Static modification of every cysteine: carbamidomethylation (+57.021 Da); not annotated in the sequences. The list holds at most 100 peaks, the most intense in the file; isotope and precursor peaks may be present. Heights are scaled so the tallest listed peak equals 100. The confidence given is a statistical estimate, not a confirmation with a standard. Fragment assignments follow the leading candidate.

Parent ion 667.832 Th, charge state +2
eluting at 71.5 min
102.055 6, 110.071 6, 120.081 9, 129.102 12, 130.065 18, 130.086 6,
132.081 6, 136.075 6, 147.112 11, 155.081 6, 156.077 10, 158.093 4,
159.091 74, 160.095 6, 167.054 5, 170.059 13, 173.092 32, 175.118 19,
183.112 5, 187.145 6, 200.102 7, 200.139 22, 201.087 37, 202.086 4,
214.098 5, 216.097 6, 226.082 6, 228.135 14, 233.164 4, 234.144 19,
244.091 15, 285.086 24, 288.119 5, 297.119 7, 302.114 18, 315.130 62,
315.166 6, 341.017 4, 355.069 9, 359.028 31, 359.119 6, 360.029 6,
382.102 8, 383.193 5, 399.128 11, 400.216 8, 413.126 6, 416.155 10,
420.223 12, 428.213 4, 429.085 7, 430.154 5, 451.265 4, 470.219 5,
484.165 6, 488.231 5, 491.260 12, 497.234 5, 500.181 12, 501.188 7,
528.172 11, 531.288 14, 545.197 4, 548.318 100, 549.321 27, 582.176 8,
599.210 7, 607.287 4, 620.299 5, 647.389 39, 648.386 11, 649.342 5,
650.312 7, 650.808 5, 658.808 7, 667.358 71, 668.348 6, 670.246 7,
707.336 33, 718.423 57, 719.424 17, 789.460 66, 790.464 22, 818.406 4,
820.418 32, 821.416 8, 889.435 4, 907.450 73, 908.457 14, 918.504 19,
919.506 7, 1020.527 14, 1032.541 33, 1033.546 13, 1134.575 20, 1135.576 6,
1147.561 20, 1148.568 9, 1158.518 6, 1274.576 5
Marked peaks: 147.112 = y1, 234.144 = y2, 420.223 = y3, 491.260 = y4, 620.299 = y5, 707.336 = y6, 820.418 = y7, 907.450 = y8, 1020.527 = y9, 1134.575 = y10, 201.087 = b2, 315.130 = b3, 428.213 = b4, 129.102 = y1-H2O, 130.086 = y1-NH3, 889.435 = y8-H2O, 297.119 = b3-H2O, 497.234 = b5-H2O, 173.092 = a2, 400.216 = a4, 288.119 = internal SEA, 315.166 = internal NLS, 102.055 = Imm-E, 159.091 = Imm-W, 160.095 = Imm-W isotope, 821.416 = y7 isotope, 908.457 = y8 isotope, 1135.576 = y10 isotope
Leading candidate: AENLSLSEAWSK (very high)
Formula: C58H91N15O21; Theoretical neutral mass: 1333.6514 Da; Share of listed intensity explained: 35%; Backbone bonds with an ion: 10 of 11; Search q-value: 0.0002; Taxon: Marchantia polymorpha
Likely co-fragmented peptide: WDNEAAVPLYR (2+, m/z 667.33): 175.118 = y1, 302.114 = b2, 416.155 = b3, 451.265 = y3, 545.197 = b4, 548.318 = y4, 647.389 = y5, 718.423 = y6, 789.460 = y7, 918.504 = y8, 1032.541 = y9

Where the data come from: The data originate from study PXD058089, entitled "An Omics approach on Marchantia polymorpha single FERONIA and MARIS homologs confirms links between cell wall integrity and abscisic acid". The sample originates from Marchantia polymorpha. Experimental condition: run type: fraction series; material: thallus with rhizoids; pooled conditions: Tak-1, Tak-2, Mpfer-1, Mpmri-1; extract: strong cation exchange fractionation; fraction: SCX fraction 6. Peptides were produced with trypsin as the protease. Mass spectrometer: Q Exactive Plus. Fragmentation method: HCD.